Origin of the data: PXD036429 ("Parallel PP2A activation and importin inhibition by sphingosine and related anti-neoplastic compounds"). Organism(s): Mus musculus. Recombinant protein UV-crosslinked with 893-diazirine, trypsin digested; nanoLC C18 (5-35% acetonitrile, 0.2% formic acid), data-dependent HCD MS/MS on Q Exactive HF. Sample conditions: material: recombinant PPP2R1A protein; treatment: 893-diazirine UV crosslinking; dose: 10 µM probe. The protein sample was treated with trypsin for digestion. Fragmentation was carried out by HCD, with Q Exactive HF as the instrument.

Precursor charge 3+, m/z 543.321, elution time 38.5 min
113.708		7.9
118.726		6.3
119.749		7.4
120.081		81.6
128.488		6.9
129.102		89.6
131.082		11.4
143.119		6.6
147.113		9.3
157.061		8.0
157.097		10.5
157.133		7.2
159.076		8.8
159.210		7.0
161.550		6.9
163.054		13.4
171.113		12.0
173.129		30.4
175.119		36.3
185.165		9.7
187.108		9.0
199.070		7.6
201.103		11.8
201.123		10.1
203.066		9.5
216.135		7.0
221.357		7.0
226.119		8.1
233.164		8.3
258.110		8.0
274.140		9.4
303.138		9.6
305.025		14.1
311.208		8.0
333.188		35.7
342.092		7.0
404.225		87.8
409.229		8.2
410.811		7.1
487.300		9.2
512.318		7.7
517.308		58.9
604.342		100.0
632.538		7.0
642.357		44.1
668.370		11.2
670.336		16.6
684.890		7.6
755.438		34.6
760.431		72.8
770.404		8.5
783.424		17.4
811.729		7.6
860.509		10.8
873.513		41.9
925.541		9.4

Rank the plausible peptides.
SKLGANAILGVSLAASR
Confidence in the match: 99%

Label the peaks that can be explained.
129.102 = internal GV-CO; 131.082 = internal AS-CO; 143.119 = internal LG-CO; 157.097 = internal GV; 159.076 = internal AS; 171.113 = internal LG; 173.129 = internal SL-CO; 175.119 = y1; 187.108 = internal VS; 201.123 = internal SL; 216.135 = b2; 311.208 = b3-H2O; 333.188 = y3; 404.225 = y4; 517.308 = y5; 604.342 = y6; 642.357 = b7; 755.438 = b8; 760.431 = y8; 873.513 = y9; 925.541 = b10

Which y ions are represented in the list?
y1, y3, y4, y5, y6, y8 and y9.

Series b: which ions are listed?
b2, b7, b8 and b10.

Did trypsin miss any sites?
The sequence shows 1: after K2.